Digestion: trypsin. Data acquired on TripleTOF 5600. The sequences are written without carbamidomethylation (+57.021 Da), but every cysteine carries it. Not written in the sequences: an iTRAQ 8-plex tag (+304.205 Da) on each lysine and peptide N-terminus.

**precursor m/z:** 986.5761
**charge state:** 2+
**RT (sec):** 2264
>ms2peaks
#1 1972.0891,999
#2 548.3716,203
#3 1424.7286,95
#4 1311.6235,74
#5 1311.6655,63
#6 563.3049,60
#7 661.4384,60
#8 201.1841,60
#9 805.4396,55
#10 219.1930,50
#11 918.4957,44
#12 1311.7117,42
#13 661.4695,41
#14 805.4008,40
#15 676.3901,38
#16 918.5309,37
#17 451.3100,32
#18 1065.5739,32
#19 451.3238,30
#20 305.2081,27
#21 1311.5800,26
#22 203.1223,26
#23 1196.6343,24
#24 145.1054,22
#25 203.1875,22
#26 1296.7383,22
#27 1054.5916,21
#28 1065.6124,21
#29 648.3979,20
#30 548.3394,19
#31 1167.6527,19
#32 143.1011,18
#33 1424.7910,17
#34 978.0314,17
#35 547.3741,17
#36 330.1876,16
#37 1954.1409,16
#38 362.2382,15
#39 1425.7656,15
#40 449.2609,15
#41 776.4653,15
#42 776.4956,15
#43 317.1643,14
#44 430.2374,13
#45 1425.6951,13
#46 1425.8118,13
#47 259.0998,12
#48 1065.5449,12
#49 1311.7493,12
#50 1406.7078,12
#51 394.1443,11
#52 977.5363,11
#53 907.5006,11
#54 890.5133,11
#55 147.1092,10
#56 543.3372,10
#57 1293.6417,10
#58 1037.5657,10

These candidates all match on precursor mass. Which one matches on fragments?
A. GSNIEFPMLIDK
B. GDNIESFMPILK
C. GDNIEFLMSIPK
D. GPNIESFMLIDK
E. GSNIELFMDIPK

The answer is E.

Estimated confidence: 0.99
What each peak is:
b1	362.2382
int FMD	394.1443
b2	449.2609
y1	451.3238
y2	548.3716
b3	563.3049
a4	648.3979
b4	676.3901
y4	776.4956
b5	805.4396
y5-NH3	890.5133
b6	918.5309
prec-H2O++	977.5363
prec-NH3++	978.0314
y6-NH3	1037.5657
y6	1054.5916
b7	1065.5739
y7	1167.6527
b8	1196.6343
b9-H2O	1293.6417
y8	1296.7383
b9	1311.6655
b10-H2O	1406.7078
b10	1424.7286